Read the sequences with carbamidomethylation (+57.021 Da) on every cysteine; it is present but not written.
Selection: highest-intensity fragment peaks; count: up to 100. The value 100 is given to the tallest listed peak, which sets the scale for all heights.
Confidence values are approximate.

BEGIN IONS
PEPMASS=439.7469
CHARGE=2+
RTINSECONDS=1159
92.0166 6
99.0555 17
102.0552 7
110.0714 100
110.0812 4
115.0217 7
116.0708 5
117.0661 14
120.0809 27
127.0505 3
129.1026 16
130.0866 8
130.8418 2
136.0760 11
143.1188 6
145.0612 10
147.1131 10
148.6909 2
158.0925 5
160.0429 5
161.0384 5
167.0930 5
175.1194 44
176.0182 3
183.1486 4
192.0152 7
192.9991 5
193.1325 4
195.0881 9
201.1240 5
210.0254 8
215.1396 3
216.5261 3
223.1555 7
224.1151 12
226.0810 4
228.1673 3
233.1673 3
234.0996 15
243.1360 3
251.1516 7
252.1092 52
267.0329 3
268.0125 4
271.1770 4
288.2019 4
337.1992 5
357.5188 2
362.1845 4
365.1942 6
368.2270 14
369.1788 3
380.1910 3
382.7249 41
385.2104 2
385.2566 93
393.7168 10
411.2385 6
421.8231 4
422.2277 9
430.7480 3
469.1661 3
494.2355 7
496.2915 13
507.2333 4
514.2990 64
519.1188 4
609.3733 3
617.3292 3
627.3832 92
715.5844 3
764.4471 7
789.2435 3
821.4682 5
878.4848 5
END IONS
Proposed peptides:
* GGHLEPLR, 0.99
Chemical formula: C38H63N13O11
Share of listed intensity explained: 71%
Backbone bonds with an ion: 7 of 7
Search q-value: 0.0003
Order taken from the database: none
Explained peaks: 110.0714: imm. H | 385.2566: y(3) | 627.3832: y(5) | 514.2990: y(4) | 252.1092: b(3) | 175.1194: y(1) | 382.7249: y(6)(2+) | 234.0996: b(3)-H2O | 368.2270: y(3)-NH3 | 496.2915: y(4)-H2O | 224.1151: a(3) | 195.0881: int GH | 494.2355: b(5) | 251.1516: int HL | 223.1555: int HL-CO | 764.4471: y(6) | 102.0552: imm. E | 411.2385: y(7)(2+) | 365.1942: b(4) | 337.1992: a(4) | 878.4848: p | 167.0930: int GH-CO | 158.0925: y(1)-NH3 | 821.4682: y(7) | 362.1845: int HLE-H2O | 288.2019: y(2) | 271.1770: y(2)-NH3 | 215.1396: int LE-CO | 243.1360: int LE | 609.3733: y(5)-H2O | 380.1910: int HLE

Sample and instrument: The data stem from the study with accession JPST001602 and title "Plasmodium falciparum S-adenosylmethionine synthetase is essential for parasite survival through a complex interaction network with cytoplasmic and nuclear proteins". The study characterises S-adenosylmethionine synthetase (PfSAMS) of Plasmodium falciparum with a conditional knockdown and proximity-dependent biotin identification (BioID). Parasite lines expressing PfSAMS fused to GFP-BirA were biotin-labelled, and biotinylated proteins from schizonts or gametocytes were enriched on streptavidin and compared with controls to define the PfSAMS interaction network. Peptides were generated by digestion with trypsin. MS2 fragmentation method: HCD.